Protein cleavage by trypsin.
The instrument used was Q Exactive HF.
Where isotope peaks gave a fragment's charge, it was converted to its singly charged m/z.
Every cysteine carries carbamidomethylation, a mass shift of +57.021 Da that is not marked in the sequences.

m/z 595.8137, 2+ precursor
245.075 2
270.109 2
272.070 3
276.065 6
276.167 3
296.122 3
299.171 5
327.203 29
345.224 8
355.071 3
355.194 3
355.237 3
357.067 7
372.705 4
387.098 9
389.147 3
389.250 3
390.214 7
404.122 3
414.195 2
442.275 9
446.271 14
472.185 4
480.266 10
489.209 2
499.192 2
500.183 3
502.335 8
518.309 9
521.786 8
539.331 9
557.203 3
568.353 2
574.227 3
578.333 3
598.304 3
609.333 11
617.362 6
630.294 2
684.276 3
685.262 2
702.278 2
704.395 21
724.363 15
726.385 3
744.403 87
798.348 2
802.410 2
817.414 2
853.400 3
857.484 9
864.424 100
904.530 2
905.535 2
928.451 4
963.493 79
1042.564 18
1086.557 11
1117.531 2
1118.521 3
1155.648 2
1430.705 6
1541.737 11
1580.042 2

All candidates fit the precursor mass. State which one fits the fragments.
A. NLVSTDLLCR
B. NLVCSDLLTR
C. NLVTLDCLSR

Pick B, NLVCSDLLTR. Ion matches (b and y): 3 for A, 8 for B and 3 for C.

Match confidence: 0.99
Annotated peaks: 276.167 (y2), 327.203 (b3), 389.250 (y3), 502.335 (y4), 617.362 (y5), 704.395 (y6), 864.424 (y7), 963.493 (y8)